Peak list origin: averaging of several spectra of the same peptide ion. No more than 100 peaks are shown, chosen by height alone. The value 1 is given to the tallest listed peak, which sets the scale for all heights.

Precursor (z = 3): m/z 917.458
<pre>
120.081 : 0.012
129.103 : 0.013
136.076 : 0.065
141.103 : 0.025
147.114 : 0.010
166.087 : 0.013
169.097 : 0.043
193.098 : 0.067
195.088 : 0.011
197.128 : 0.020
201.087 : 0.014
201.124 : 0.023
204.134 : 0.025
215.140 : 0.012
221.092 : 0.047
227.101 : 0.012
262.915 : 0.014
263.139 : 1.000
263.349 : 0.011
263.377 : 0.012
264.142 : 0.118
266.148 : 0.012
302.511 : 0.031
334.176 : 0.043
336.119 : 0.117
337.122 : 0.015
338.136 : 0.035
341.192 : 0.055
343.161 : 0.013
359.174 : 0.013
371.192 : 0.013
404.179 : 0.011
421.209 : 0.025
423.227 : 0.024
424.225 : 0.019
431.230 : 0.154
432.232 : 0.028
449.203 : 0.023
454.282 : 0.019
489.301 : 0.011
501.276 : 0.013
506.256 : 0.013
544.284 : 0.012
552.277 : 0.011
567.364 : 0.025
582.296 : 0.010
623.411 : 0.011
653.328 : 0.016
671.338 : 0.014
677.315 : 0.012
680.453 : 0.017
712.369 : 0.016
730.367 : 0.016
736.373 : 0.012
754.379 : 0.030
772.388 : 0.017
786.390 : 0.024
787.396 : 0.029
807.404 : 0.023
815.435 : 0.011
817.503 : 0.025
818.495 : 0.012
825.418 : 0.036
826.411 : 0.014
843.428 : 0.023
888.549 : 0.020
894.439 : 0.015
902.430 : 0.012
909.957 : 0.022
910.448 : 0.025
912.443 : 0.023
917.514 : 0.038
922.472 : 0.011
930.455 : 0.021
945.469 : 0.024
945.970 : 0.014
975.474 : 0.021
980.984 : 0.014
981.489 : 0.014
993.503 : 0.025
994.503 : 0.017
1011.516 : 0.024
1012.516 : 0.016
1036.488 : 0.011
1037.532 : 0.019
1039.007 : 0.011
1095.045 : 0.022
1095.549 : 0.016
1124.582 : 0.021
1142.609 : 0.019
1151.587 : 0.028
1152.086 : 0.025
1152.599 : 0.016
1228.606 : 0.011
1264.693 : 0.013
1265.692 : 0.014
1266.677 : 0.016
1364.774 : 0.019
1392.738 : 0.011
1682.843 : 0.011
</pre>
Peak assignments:
| m/z | ion |
|---|---|
| 147.114 | y1+ |
| 204.134 | y2+ |
| 341.192 | y3+ |
| 454.282 | y4+ |
| 567.364 | y5+ |
| 680.453 | y6+ |
| 817.503 | y7+ |
| 888.549 | y8+ |
| 1392.738 | y12+ |
| 909.957 | y15++ |
| 945.469 | y16++ |
| 980.984 | y17++ |
| 1037.532 | y18++ |
| 1095.045 | y19++ |
| 1151.587 | y20++ |
| 221.092 | b2+ |
| 336.119 | b3+ |
| 449.203 | b4+ |
| 677.315 | b6+ |
| 129.103 | y1-H2O+ |
| 544.284 | b5-H2O+ |
| 772.388 | b7-H2O+ |
| 843.428 | b8-H2O+ |
| 193.098 | a2+ |
| 421.209 | a4+ |
| 371.192 | internal DLAA |
| 120.081 | immonium F |
| 136.076 | immonium Y |
| 337.122 | b3+ iso1 |
| 818.495 | y7+ iso1 |
| 910.448 | y15++ iso1 |
| 945.970 | y16++ iso1 |
| 981.489 | y17++ iso1 |
| 1095.549 | y19++ iso1 |
| 1152.086 | y20++ iso1 |
| 1152.599 | y20++ iso2 |
Best match: GYDILDLAAHC[Carbamidomethyl]EFEEVAHLLIHGK
Confidence in the match: high
Modified residues: carbamidomethylation on C11
Monoisotopic mass: 2749.3534 Da
Bond coverage: 17 of 23
Order not fixed by the main ion series: G1-Y2, H10-E12, F13-V16

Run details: The sample is from Escherichia coli. The fragments were produced by HCD.